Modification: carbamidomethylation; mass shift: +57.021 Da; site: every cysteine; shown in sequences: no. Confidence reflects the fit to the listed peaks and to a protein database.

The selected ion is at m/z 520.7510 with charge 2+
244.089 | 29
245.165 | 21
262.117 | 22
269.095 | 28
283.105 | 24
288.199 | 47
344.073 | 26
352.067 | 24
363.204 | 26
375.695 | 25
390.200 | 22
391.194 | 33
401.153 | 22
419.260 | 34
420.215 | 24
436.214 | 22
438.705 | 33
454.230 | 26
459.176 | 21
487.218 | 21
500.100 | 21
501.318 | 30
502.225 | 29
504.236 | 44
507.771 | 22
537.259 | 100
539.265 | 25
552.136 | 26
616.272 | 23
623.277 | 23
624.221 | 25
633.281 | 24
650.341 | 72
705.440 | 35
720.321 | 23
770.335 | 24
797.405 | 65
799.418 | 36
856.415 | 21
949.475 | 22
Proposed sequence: NEFLENFK
Confidence: 0.95
Also possible: nothing close
Modifications: none | Calculated monoisotopic mass: 1039.4975 Da | Precursor mass error: -9.6 ppm | Backbone bonds with an ion: 4 of 7 | Observed mass: 1039.487 Da | Cleavage: one end was not made by the enzyme | Order not shown by the fragments: N1-E2, N6-K8
Marked peaks:
537.259	y(4)
650.341	y(5)
797.405	y(6)
504.236	b(4)
391.194	y(3)-NH3
244.089	b(2)
633.281	b(5)
390.200	y(6)-H2O^2+
487.218	b(4)-NH3

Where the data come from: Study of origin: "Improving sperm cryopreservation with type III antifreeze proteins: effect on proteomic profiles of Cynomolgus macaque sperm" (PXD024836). Experimental condition: organism: Macaca fascicularis; material: sperm. Digestion enzyme: trypsin. MS used: timsTOF Pro.